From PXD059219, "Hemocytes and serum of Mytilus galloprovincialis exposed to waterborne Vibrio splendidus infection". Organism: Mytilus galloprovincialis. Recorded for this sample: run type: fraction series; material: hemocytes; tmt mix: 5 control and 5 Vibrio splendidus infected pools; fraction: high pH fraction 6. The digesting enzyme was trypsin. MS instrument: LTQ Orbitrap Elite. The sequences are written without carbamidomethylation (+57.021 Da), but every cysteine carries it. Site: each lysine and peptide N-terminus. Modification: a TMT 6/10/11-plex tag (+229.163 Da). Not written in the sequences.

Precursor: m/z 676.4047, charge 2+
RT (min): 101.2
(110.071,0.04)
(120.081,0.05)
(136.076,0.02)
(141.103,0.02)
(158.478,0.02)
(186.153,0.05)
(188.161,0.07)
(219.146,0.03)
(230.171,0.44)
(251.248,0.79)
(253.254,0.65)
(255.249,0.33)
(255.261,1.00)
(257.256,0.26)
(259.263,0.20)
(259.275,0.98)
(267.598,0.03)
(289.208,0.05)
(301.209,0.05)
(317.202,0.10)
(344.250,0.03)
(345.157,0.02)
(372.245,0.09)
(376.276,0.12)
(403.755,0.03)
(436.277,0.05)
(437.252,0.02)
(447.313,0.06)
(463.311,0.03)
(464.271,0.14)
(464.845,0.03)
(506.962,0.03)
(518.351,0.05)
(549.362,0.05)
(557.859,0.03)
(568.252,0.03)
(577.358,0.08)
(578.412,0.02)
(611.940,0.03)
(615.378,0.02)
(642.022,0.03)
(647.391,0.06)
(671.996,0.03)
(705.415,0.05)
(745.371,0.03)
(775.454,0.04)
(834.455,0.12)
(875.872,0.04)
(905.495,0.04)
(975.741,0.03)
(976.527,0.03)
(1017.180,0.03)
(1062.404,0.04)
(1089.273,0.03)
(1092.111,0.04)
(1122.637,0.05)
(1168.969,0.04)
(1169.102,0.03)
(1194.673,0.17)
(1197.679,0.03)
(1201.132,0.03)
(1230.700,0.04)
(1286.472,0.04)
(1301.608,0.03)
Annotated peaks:
* 376.276 = y1
* 447.313 = y2
* 518.351 = y3
* 647.391 = y4
* 775.454 = y5
* 317.202 = b1
* 464.271 = b2
* 577.358 = b3
* 705.415 = b4
* 834.455 = b5
* 905.495 = b6
* 976.527 = b7
* 289.208 = a1
* 436.277 = a2
* 549.362 = a3
* 120.081 = immonium F
* 230.171 = intact tag
Proposed sequence: SFLQEAAK [0.99]
Modified residues: only the fixed ones
Chemical formula: C56[13C]8H104N12[15N]2O17
Calculated monoisotopic mass: 1350.7913 Da
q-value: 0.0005
Organism: Mytilus galloprovincialis
Observed mass: 1350.795 Da